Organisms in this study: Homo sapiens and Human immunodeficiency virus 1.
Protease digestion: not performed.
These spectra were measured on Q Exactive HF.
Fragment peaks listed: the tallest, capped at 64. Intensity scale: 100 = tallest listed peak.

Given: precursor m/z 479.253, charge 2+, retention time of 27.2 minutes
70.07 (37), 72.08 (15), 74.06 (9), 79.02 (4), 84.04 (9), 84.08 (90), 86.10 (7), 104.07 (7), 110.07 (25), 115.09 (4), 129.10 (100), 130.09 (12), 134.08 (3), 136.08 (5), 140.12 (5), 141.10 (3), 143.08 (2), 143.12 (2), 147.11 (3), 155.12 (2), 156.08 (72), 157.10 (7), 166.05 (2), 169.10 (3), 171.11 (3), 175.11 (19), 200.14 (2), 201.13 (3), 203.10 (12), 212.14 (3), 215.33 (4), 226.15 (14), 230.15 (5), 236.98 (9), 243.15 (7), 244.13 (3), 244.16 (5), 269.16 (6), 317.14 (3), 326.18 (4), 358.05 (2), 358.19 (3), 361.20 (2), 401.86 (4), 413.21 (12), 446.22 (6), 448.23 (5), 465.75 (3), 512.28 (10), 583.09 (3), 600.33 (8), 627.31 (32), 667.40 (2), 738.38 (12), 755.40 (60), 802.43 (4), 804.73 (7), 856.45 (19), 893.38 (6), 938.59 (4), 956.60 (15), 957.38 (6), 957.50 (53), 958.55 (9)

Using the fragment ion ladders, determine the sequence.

Precursor m/z 479.253, charge 2+, neutral mass 956.491 Da.

y series, read from the C-terminus, starting from water plus a proton (19.018):
y1 156.08: +137.06 = H
y2 269.16: +113.08 = L/I
y3 326.18: +57.02 = G
y4 413.21: +87.03 = S
y5 512.28: +99.07 = V
y6 627.31: +115.03 = D
y7 755.40: +128.09 = K
y8 856.45: +101.05 = T
Gap between the last y ion and the whole peptide (MH+): 101.05 = T

b ladder from the N-terminus, baseline proton = 1.007:
b2 203.10: +202.09 = a gap that fits A + M, or C + V, or T + T (order open)
b4 446.22: +243.12 = a gap that fits D + K, or G + W, or R + S (order open)
b? 802.43: +356.21 = unidentified residues
Interval from the last b ion to the full peptide (MH+ less H2O): 137.06 = H

This spectrum was matched to TTKDVSGLH, which has a computed mass of 956.493 Da. Telling L from I takes more than these masses.

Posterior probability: 99%
Labelled peaks: 156.08: y1; 269.16: y2; 326.18: y3; 413.21: y4; 512.28: y5; 627.31: y6; 755.40: y7; 856.45: y8; 203.10: b2; 446.22: b4; 802.43: b8; 738.38: y7-NH3; 74.06: a1; 175.11: a2; 957.50: precursor; 244.13: internal-VSG; 72.08: imm V; 84.08: imm K-NH3; 86.10: imm L/I; 110.07: imm H